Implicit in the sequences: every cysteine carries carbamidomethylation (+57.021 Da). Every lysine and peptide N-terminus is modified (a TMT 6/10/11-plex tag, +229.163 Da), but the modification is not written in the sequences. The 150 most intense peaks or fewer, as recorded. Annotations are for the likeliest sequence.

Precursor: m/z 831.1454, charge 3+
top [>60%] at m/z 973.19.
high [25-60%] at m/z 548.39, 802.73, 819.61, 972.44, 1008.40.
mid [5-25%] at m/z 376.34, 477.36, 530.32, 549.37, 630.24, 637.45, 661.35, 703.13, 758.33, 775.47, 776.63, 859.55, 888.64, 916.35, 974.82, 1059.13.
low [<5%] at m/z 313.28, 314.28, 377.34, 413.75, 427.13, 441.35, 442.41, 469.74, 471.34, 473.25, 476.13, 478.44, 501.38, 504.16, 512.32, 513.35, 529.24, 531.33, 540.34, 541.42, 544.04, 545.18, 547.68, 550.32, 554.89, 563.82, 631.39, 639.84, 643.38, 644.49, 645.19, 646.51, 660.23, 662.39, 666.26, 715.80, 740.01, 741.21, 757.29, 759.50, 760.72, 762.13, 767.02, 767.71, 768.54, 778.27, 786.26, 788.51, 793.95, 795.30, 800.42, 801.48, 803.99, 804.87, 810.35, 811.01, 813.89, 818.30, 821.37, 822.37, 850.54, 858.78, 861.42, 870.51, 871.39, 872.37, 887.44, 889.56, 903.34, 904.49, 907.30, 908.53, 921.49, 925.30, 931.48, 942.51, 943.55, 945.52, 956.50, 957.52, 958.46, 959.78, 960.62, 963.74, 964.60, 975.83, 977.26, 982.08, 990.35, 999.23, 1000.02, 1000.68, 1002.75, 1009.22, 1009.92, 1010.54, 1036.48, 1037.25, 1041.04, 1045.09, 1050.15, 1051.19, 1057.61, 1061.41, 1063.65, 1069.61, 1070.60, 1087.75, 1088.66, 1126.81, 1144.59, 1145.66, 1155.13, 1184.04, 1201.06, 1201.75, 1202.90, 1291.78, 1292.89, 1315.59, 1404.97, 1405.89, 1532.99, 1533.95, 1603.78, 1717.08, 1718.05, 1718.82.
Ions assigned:
- y1, 376.34
- y2, 477.36
- y3, 548.39
- y4, 661.35
- y5, 775.47
- y6, 888.64
- y7, 959.78
- y8, 1087.75
- y15^2+, 931.48
- b3, 501.38
- b4, 630.24
- b8, 1057.61
- b10, 1291.78
- b10^2+, 646.51
- b11^2+, 703.13
- b12^2+, 767.02
- b13^2+, 802.73
- b16^2+, 972.44
- b17^2+, 1008.40
- y3-H2O, 530.32
- y7-NH3, 942.51
- b9-H2O^2+, 563.82
- b10-H2O^2+, 637.45
- b17-H2O^2+, 999.23
- y1 iso1, 377.34
- y2 iso1, 478.44
- y3-H2O iso1, 531.33
- y3 iso1, 549.37
- b4 iso1, 631.39
- y4 iso1, 662.39
- y5 iso1, 776.63
- y6 iso1, 889.56
- y7-NH3 iso1, 943.55
- y7 iso1, 960.62
- y8 iso1, 1088.66
Best match: TGLEPTQTSFLQALNIATK 99%
PTMs: only the fixed ones
Formula: C106[13C]8H189N25[15N]2O34
Monoisotopic mass: 2490.4099 Da
Error: +1.8 ppm
Share of listed intensity explained: 47%
Backbone bonds with an ion: 12 of 18
Source protein: 60S acidic ribosomal protein P0 (PAPYR_723, A0ABQ8UW67)
Protein's organism: Paratrimastix pyriformis

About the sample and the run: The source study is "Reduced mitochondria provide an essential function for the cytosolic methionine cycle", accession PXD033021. Origin (species): Paratrimastix pyriformis. The sample: material: cells; tmt channels: differential centrifugation subcellular fractions (LOPIT). The digestion used trypsin. The peptide ions were fragmented by CID; the mass spectrometer was Orbitrap Fusion. Fragment masses are of low resolution, good to about 0.5 m/z.